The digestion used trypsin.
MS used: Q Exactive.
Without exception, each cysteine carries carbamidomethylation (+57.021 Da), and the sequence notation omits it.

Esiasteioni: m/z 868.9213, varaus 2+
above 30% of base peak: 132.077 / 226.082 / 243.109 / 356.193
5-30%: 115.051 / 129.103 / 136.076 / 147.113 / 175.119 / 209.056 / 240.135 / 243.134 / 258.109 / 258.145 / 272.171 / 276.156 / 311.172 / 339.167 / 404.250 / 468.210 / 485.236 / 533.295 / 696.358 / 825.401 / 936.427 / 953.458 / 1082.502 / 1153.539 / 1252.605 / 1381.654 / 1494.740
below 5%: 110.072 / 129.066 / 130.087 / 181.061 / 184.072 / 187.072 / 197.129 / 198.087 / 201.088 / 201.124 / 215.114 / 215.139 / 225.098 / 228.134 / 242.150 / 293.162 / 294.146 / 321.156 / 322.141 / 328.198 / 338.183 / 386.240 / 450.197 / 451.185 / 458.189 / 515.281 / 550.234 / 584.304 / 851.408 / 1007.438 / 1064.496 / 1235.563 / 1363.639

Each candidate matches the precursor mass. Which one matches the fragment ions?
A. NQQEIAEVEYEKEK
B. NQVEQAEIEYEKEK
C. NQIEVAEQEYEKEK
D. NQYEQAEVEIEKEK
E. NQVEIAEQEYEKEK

Best fit: C
Matching b and y ions: 8 for A, 8 for B, 16 for C, 6 for D and 12 for E.

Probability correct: 99%
Interpreted peaks: 129.103 (y1-H2O); 130.087 (y1-NH3); 136.076 (immonium Y); 147.113 (y1); 201.088 (internal AE); 215.114 (a2); 215.139 (internal IE-CO); 225.098 (b2-H2O); 226.082 (b2-NH3); 242.150 (internal QI); 243.109 (b2); 243.134 (internal IE); 258.109 (internal EQ); 258.145 (y2-H2O); 276.156 (y2); 328.198 (a3); 338.183 (b3-H2O); 339.167 (b3-NH3); 356.193 (b3); 386.240 (y3-H2O); 404.250 (y3); 458.189 (internal AEQE); 468.210 (b4-NH3); 485.236 (b4); 515.281 (y4-H2O); 533.295 (y4); 584.304 (b5); 696.358 (y5); 825.401 (y6); 936.427 (y7-NH3); 953.458 (y7); 1064.496 (y8-H2O); 1082.502 (y8); 1153.539 (y9); 1252.605 (y10); 1363.639 (y11-H2O); 1381.654 (y11); 1494.740 (y12)